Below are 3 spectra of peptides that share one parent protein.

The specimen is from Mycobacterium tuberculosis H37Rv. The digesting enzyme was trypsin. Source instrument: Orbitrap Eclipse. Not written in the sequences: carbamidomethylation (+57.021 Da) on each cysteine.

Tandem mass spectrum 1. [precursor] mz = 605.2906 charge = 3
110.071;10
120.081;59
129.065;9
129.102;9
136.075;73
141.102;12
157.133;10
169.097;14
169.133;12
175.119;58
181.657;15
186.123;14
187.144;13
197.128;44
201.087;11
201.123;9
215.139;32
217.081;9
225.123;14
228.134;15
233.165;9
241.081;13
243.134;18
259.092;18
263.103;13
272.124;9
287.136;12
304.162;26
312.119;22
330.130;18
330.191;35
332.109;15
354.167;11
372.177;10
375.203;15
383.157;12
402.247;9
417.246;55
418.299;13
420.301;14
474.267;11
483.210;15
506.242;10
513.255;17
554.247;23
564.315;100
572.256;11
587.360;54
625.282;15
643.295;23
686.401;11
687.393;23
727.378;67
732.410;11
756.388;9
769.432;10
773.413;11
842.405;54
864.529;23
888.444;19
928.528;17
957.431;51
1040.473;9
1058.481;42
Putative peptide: ELEEAALTDDYFIER, 99%
Fragment annotation: 120.08 imm(F); 136.08 imm(Y); 175.12 y1; 201.09 int EA; 215.14 a2; 217.08 int TD; 225.12 b2-H2O; 241.08 int EE-H2O; 243.13 b2; 259.09 int EE; 272.12 int EAA; 287.14 y2-NH3; 304.16 y2; 312.12 int EEA-H2O; 330.13 int EEA; 332.11 int TDD; 354.17 b3-H2O; 372.18 b3; 417.25 y3; 483.21 b4-H2O; 554.25 b5-H2O; 564.32 y4; 572.26 b5; 625.28 b6-H2O; 643.30 b6; 727.38 y5; 842.41 y6; 957.43 y7; 1040.47 y8-H2O; 1058.48 y8

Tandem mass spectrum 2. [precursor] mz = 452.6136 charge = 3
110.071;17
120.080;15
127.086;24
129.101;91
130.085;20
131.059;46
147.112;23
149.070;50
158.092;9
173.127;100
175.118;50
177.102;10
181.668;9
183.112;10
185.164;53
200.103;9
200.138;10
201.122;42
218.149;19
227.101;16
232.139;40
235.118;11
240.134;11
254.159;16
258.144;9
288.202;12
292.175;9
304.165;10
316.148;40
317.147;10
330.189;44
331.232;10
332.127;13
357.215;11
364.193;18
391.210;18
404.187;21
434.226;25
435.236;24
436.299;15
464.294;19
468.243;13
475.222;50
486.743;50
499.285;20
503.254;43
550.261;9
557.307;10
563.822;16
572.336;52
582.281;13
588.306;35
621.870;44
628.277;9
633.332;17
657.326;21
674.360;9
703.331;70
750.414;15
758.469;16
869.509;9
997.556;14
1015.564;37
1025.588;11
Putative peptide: IVKEQADKILAK, 99%
Fragment annotation: 129.10 y1-H2O; 130.09 y1-NH3; 147.11 y1; 185.16 a2; 200.14 y2-H2O; 201.12 y2-NH3; 218.15 y2; 331.23 y3; 499.29 y9-H2O^2; 563.82 y10-NH3^2; 572.34 y10^2; 621.87 y11^2; 758.47 y7; 869.51 y8-NH3; 997.56 y9-H2O; 1015.56 y9; 1025.59 b9

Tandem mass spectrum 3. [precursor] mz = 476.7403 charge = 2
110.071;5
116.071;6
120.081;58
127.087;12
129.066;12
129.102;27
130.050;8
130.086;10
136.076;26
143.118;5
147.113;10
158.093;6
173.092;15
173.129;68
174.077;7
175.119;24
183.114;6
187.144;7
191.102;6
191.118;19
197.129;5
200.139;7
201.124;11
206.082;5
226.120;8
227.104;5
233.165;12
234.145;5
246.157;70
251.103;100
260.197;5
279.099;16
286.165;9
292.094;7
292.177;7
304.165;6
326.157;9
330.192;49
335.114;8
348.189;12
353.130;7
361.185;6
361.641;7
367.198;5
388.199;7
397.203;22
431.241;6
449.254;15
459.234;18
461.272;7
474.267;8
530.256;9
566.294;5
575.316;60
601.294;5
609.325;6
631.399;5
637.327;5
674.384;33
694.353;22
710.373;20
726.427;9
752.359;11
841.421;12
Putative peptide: DYVTIDAR, 99%
Fragment annotation: 136.08 imm(Y); 158.09 y1-NH3; 175.12 y1; 246.16 y2; 251.10 a2; 279.10 b2; 361.19 y3; 474.27 y4; 575.32 y5; 674.38 y6

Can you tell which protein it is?
Citrate synthase 1 (gltA2, P9WPD5).

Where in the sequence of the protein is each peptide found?
IVKEQADKILAK (321-332), ELEEAALTDDYFIER (345-359), DYVTIDAR (424-431).

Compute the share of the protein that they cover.
8% (35 of 431 residues).